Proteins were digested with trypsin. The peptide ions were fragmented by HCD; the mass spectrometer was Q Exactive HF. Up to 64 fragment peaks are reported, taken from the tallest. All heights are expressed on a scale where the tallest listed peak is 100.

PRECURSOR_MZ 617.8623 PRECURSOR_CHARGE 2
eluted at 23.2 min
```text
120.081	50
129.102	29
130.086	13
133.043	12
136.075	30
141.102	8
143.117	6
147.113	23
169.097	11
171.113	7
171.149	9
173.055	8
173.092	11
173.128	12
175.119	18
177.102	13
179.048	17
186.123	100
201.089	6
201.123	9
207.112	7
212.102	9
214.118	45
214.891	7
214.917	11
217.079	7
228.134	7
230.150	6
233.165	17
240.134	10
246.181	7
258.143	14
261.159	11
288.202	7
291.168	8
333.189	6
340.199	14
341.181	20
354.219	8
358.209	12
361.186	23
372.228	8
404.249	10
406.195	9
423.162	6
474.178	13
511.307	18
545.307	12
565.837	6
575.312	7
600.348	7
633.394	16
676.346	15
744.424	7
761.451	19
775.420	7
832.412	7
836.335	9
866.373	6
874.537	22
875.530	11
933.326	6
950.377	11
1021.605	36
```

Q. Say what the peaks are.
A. {"y1": 147.113, "y4": 404.249, "y6": 633.394, "y7": 761.451, "y8": 874.537, "y9": 1021.605, "y9 2+": 511.307, "b2": 214.118, "b3": 361.186, "y1-H2O": 129.102, "y1-NH3": 130.086, "y7-NH3": 744.424, "y7-H2O 2+": 372.228, "a2": 186.123, "a3": 333.189, "GL-CO internal": 143.117, "GL internal": 171.113, "TK internal": 230.150, "FL-CO internal": 233.165, "SGL-H2O internal": 240.134, "SGL internal": 258.143, "FL internal": 261.159, "QTK-H2O internal": 340.199, "QTK internal": 358.209, "F immonium": 120.081}

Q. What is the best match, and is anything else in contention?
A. NVFLQTKSGLK
Certainty: 99%

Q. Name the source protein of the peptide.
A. Mucin-2 (Fcgbpl1, E9PVG8), residues 2127 to 2137.

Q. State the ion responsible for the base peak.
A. You are looking at a2 at m/z 186.123, which corresponds to the first 2 residues (NV), charge 1+, minus CO.

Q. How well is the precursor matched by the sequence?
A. Calculated m/z: 617.8613; error: +1.6 ppm.